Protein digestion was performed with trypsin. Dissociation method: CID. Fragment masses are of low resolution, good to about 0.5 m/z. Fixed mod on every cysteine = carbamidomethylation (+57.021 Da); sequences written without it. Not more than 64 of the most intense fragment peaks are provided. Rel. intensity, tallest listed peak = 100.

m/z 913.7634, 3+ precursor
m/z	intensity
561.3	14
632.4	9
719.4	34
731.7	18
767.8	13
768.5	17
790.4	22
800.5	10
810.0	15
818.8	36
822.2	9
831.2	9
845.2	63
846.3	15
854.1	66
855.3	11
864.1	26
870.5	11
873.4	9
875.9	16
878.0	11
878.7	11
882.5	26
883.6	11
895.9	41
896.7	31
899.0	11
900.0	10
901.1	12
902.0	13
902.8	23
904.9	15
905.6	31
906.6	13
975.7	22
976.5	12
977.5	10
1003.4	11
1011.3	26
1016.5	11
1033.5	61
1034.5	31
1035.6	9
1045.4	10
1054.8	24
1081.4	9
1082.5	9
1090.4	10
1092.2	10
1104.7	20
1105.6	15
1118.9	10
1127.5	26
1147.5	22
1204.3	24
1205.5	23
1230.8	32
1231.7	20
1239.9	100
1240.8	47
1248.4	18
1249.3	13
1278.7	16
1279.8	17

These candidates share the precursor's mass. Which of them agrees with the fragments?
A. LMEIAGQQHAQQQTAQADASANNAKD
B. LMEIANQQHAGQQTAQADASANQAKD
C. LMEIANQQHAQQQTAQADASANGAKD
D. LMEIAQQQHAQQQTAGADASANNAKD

D, sequence LMEIAQQQHAQQQTAGADASANNAKD.

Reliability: 0.99
Peak identities: 561.3 -> y5 | 632.4 -> y6 | 719.4 -> y7 | 731.7 -> y15^2+ | 767.8 -> b13^2+ | 790.4 -> y8 | 818.8 -> b14^2+ | 831.2 -> y17^2+ | 845.2 -> b15-H2O^2+ | 854.1 -> b15^2+ | 882.5 -> b16^2+ | 905.6 -> y9 | 906.6 -> y9 M+1 | 975.7 -> b18^2+ | 976.5 -> y10 | 977.5 -> y10 M+1 | 1011.3 -> b19^2+ | 1033.5 -> y11 | 1034.5 -> y11 M+1 | 1054.8 -> b20^2+ | 1090.4 -> b21^2+ | 1104.7 -> y12 | 1105.6 -> y12 M+1 | 1204.3 -> b23^2+ | 1230.8 -> b24-H2O^2+ | 1239.9 -> b24^2+ | 1248.4 -> y24^2+ | 1278.7 -> b11